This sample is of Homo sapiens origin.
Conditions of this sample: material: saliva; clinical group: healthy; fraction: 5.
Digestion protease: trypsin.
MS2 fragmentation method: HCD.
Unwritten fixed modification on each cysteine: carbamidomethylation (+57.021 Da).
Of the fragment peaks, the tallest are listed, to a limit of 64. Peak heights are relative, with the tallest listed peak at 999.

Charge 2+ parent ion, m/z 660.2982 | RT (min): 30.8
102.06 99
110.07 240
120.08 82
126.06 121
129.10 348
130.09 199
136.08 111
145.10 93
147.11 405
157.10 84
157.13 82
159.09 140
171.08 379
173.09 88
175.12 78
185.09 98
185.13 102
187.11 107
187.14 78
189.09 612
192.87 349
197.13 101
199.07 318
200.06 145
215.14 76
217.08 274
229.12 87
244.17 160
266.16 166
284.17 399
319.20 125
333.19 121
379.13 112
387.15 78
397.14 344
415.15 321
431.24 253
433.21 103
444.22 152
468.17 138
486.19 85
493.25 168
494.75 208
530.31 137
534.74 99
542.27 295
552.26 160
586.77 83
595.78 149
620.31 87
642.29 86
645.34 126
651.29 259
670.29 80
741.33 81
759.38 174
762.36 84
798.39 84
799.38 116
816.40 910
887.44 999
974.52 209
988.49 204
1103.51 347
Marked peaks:
| m/z | ion |
|---|---|
| 147.11 | y1 |
| 284.17 | y2 |
| 431.24 | y3 |
| 530.31 | y4 |
| 645.34 | y5 |
| 759.38 | y6 |
| 816.40 | y7 |
| 887.44 | y8 |
| 444.22 | y8++ |
| 988.49 | y9 |
| 494.75 | y9++ |
| 1103.51 | y10 |
| 552.26 | y10++ |
| 595.78 | y11++ |
| 217.08 | b2 |
| 129.10 | y1-H2O |
| 130.09 | y1-NH3 |
| 266.16 | y2-H2O |
| 798.39 | y7-H2O |
| 799.38 | y7-NH3 |
| 586.77 | y11-H2O++ |
| 199.07 | b2-H2O |
| 415.15 | b4-H2O |
| 486.19 | b5-H2O |
| 102.06 | a1 |
| 189.09 | a2 |
| 651.29 | p-H2O++ |
| 145.10 | TA-CO internal |
| 173.09 | TA internal |
| 110.07 | imm(H) |
| 120.08 | imm(F) |
Candidates, best first:
#1 ESN[+0.9840]TAGNDVFHK | high
PTMs: deamidation on N3
Chemical formula: C55H82N16O22
Theoretical neutral mass: 1318.5790 Da
From protein: Chloride intracellular channel protein 3 (CLIC3, O95833)
Protein positions: 100-111
Taxon: Homo sapiens
Order taken from the database: none